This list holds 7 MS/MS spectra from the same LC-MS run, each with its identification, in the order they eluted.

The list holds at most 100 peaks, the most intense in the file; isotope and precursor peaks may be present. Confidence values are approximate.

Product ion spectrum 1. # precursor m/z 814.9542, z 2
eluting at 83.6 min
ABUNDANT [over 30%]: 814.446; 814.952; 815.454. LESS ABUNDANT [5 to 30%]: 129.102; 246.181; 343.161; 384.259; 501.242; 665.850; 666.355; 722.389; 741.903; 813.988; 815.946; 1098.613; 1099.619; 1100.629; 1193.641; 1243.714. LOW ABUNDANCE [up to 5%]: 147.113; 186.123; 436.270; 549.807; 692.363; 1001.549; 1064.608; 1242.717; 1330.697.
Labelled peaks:
* 147.113 = y1
* 246.181 = y2
* 1064.608 = y9
* 1193.641 = y10
* 1330.697 = y11
* 665.850 = y11 2+
* 722.389 = y12 2+
* 186.123 = b2
* 436.270 = b4
* 692.363 = b12 2+
* 741.903 = b13 2+
* 129.102 = y1-H2O
* 814.952 = p 2+
* 666.355 = y11 2+ isotope
* 815.454 = p 2+ isotope
Possible identities:
1) GKIHEEVEKFSVVK | 0.90
Elemental formula: C74H121N19O22 | Explained intensity: 59% | Backbone bonds with an ion: 6 of 13 | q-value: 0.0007 | Species: Pseudomonas putida

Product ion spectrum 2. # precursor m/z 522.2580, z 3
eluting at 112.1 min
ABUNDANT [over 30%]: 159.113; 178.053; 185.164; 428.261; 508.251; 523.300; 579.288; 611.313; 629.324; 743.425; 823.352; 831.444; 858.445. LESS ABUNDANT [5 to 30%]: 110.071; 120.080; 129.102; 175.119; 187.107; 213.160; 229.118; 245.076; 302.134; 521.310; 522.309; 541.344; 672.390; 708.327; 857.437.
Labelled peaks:
* 175.119 = y1
* 508.251 = y4
* 579.288 = y5
* 708.327 = y6
* 823.352 = y7
* 629.324 = b5
* 857.437 = b7
* 611.313 = b5-H2O
* 120.080 = immonium F
Possible identities:
1) ERELTIDEAGFER | 0.99
Elemental formula: C66H105N19O25 | Explained intensity: 35% | Backbone bonds with an ion: 6 of 12 | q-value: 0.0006 | Species: Pseudomonas putida
Probable second peptide in the scan: SVDAMIPVGR, 2+, precursor 522.78. Ions: b2 187.107, b3 302.134, y4 428.261, y5 541.344, y6 672.390, y7 743.425, y8 858.445

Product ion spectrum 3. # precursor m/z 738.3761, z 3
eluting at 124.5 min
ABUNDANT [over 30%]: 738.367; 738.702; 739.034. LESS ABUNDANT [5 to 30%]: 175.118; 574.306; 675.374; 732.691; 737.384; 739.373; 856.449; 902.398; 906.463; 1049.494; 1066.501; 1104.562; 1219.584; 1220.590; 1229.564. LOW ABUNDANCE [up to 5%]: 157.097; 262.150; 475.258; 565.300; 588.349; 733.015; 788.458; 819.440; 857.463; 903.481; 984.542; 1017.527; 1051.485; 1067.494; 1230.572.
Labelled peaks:
* 175.118 = y1
* 819.440 = y7
* 906.463 = y8
* 1066.501 = y9
* 1229.564 = y10
* 856.449 = b8
* 984.542 = b9
* 574.306 = b10 2+
* 565.300 = b10-H2O 2+
* 732.691 = p-NH3 3+
* 738.367 = p 3+
* 738.702 = p 3+ isotope
* 739.034 = p 3+ 2nd isotope
* 739.373 = p 3+ 3rd isotope
* 1230.572 = y10 isotope
Possible identities:
1) RAVELSAEKYC[Carbamidomethyl]SASIMLER | 0.90
Elemental formula: C93H157N27O31S2 | Explained intensity: 71% | Backbone bonds with an ion: 6 of 18 | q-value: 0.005 | Species: Pseudomonas putida

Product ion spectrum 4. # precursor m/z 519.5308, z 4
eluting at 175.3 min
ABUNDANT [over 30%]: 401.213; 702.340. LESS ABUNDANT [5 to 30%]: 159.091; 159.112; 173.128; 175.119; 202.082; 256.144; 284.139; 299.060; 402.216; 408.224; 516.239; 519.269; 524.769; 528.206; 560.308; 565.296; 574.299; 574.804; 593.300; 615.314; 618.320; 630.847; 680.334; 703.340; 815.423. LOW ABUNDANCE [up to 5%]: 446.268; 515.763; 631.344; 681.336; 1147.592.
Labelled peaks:
* 175.119 = y1
* 401.213 = y3
* 516.239 = y4
* 615.314 = y5
* 702.340 = y6
* 815.423 = y7
* 408.224 = y7 2+
* 524.769 = b9 2+
* 1147.592 = b10
* 574.299 = b10 2+
* 630.847 = b11 2+
* 515.763 = b9-H2O 2+
* 565.296 = b10-H2O 2+
* 402.216 = y3 isotope
* 574.804 = b10 2+ isotope
* 631.344 = b11 2+ isotope
* 703.340 = y6 isotope
Possible identities:
1) FKKGDELETVILSVDPER | 0.90
Elemental formula: C92H151N23O31 | Explained intensity: 61% | Backbone bonds with an ion: 8 of 17 | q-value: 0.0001 | Species: Pseudomonas putida

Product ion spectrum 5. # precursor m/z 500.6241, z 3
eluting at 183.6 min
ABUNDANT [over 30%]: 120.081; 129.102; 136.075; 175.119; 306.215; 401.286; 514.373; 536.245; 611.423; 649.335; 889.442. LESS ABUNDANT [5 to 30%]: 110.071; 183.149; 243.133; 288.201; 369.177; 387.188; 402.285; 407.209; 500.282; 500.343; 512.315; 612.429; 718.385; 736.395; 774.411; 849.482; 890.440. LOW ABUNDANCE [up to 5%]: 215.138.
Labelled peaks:
* 175.119 = y1
* 288.201 = y2
* 401.286 = y3
* 514.373 = y4
* 611.423 = y5
* 306.215 = y5 2+
* 512.315 = b4
* 774.411 = b6
* 889.442 = b7
* 215.138 = int. EL-CO
* 243.133 = int. EL
* 120.081 = immonium F
* 402.285 = y3 isotope
* 612.429 = y5 isotope
* 890.440 = b7 isotope
Possible identities:
1) LRELFDDPLLIR | 0.99
Elemental formula: C69H114N18O19 | Explained intensity: 60% | Backbone bonds with an ion: 7 of 11 | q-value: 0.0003 | Species: Pseudomonas putida

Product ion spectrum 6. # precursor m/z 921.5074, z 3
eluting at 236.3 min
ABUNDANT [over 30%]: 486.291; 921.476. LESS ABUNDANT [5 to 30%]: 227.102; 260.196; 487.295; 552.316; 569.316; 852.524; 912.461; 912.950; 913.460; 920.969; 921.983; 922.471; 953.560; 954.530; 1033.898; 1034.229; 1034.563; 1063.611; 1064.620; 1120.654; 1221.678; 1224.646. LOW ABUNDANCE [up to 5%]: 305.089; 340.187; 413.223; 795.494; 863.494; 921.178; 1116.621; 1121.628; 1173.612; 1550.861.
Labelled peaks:
* 260.196 = y2
* 486.291 = y4
* 795.494 = y7
* 852.524 = y8
* 1063.611 = y10
* 1221.678 = y12
* 552.316 = b4
* 863.494 = b7
* 227.102 = int. PE
* 340.187 = int. PEL
* 487.295 = y4 isotope
* 1064.620 = y10 isotope
Possible identities:
1) YFKLPTILTTSFETGPNGPLVPELK | 0.90
Elemental formula: C131H204N28O37 | Explained intensity: 43% | Backbone bonds with an ion: 8 of 24 | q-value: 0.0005 | Species: Pseudomonas putida

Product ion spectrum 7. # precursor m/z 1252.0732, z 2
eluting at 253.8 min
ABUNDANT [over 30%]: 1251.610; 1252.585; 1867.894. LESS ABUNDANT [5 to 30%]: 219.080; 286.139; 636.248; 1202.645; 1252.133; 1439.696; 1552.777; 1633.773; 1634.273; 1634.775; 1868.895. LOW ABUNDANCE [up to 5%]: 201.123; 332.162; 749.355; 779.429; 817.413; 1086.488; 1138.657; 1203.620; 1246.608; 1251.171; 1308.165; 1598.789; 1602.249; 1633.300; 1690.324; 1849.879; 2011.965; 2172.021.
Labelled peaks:
* 779.429 = y7
* 1439.696 = y13
* 1552.777 = y14
* 1867.894 = y17
* 2011.965 = y19
* 2172.021 = y20
* 1086.488 = y20 2+
* 219.080 = b2
* 332.162 = b3
* 636.248 = b6
* 1849.879 = y17-H2O
* 1868.895 = y17 isotope
Possible identities:
1) AM[Oxidation]IC[Carbamidomethyl]GSPSMLDETSEVLDSFGLK | 0.90
Elemental formula: C105H171N25O39S3 | Explained intensity: 28% | Backbone bonds with an ion: 7 of 22 | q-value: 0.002 | Species: Pseudomonas putida

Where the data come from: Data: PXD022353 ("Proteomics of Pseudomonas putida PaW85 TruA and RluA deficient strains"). Sampled organism(s): Pseudomonas putida KT2440. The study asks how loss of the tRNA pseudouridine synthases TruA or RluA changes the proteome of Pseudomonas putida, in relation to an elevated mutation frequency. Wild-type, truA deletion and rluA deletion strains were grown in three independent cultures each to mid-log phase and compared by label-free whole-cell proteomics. Experimental condition: strain: PaW85 (KT2440 isogenic); material: whole cells; genotype: wild type; medium: M9 glucose + casamino acids; time: mid-log phase. Protease for the digest: trypsin. Source instrument: LTQ Orbitrap XL.